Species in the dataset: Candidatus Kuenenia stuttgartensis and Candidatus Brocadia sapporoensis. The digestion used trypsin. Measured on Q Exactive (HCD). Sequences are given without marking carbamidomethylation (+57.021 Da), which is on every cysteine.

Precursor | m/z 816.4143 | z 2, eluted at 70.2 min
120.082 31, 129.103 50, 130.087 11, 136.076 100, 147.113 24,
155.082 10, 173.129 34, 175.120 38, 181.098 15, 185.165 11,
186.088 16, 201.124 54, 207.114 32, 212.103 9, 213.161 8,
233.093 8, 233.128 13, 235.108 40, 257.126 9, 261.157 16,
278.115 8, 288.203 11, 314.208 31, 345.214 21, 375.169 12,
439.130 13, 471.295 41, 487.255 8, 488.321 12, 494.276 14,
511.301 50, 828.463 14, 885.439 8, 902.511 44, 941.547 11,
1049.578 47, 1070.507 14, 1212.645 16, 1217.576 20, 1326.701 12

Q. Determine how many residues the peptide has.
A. The peptide has 14 residues.

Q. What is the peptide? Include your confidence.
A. YAANYFSNNVTVIR
How sure: near certain
Alternatives: none found

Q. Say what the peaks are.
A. 120.082 -> imm(F), 136.076 -> imm(Y), 173.129 -> internal VT-CO, 175.120 -> y1, 185.165 -> internal VI-CO, 186.088 -> internal AN, 201.124 -> internal VT, 207.114 -> a2, 213.161 -> internal VI, 235.108 -> b2, 257.126 -> internal AAN, 278.115 -> internal NY, 288.203 -> y2, 314.208 -> internal TVI, 471.295 -> y4-NH3, 488.321 -> y4, 902.511 -> y8, 1049.578 -> y9, 1212.645 -> y10, 1326.701 -> y11

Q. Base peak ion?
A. m/z 136.076 represents imm(Y), namely the immonium ion of tyrosine.

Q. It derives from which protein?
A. Hydrazine synthase subunit beta (kuste2859, Q1Q0T4, Kuenenia stuttgartiensis), residues 369 to 382; it is shared, with other genes numbering 2.